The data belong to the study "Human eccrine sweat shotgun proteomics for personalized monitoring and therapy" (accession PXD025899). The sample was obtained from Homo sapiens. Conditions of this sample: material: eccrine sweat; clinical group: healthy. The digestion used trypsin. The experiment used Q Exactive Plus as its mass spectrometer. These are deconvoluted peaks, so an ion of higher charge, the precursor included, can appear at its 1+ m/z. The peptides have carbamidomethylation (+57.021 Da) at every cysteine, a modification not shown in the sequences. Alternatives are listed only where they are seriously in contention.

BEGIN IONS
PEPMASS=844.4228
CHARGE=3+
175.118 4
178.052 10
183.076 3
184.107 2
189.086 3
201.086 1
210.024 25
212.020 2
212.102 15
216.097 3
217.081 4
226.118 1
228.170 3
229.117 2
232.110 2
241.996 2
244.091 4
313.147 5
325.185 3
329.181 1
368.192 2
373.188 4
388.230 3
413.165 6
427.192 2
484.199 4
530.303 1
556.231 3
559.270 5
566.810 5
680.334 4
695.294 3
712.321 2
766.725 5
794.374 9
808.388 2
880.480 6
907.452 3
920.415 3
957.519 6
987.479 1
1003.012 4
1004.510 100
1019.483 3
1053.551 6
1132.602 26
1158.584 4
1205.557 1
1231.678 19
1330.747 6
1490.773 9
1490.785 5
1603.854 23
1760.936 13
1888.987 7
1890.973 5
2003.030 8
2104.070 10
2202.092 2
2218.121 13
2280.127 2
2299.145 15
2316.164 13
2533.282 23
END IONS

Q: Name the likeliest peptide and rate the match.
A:
* TDPNTNEGVLCVVKPLNYEVNR, probability 0.99

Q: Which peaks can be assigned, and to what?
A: y1 175.12, PN-CO internal 184.11, a2 189.09, PN internal 212.10, NT internal 216.10, b2 217.08, VK internal 228.17, EV internal 229.12, NE internal 244.09, PNT internal 313.15, PLN internal 325.19, VLC internal 373.19, y3 388.23, PNTN internal 427.19, PNTNE internal 556.23, y9²⁺ 566.81, y5 680.33, y6 794.37, y15²⁺ 880.48, y7 907.45, y8-NH3 987.48, y8 1004.51, y9 1132.60, y10 1231.68, y11 1330.75, y12 1490.77, y13 1603.85, y16 1888.99, y17 2003.03, y18 2104.07, y19 2218.12

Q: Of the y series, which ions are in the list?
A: y1, y3, y5, y6, y7, y8, y9, y10, y11, y12, y13, y15, y16, y17, y18 and y19.

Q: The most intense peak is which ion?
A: m/z 1004.510 is assigned as y8, that is, the last 8 residues (PLNYEVNR), charge 1+.

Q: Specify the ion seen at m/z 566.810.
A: The annotation at m/z 566.810 is y9²⁺, which stands for the last 9 residues (KPLNYEVNR), charge 2+.

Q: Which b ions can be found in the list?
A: b2.